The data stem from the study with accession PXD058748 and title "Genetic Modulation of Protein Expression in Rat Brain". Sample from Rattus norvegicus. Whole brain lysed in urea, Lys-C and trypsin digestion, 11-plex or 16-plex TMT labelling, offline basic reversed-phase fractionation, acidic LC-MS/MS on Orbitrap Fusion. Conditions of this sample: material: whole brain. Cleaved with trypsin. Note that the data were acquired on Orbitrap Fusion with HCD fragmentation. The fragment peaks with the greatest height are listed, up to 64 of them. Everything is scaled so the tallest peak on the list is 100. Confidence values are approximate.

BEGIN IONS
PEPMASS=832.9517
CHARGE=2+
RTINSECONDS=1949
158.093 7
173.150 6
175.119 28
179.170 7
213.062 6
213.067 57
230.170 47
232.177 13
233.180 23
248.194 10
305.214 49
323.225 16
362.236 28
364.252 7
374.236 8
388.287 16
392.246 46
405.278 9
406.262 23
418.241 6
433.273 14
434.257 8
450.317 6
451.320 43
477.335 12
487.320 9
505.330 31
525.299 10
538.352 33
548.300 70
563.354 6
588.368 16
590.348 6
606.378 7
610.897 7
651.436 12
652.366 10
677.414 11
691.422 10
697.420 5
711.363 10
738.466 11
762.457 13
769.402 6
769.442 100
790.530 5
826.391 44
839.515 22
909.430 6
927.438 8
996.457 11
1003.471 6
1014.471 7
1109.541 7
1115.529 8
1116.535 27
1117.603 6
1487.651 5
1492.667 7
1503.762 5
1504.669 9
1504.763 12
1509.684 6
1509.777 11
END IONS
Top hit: [TMTpro]-GADYDTSLSK[TMTpro]
P(correct): 99%
PTMs: a TMTpro tag on the N-terminus and a TMTpro tag on K10
Formula: C60[13C]14H119N13[15N]4O25
Theoretical neutral mass: 1663.8914 Da
Cleavages seen: 9 of 9
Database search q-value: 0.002
Protein's organism: Rattus norvegicus
Observed mass: 1663.889 Da
Stretches of unproven order: none
Ion assignments: 305.21 (tag ion) | 362.24 (b1) | 405.28 (a2) | 433.27 (b2) | 451.32 (y1) | 538.35 (y2) | 548.30 (b3) | 651.44 (y3) | 711.36 (b4) | 738.47 (y4) | 826.39 (b5) | 839.52 (y5) | 909.43 (b6-H2O) | 927.44 (b6) | 996.46 (b7-H2O) | 1014.47 (b7) | 1109.54 (b8-H2O) | 1117.60 (y7)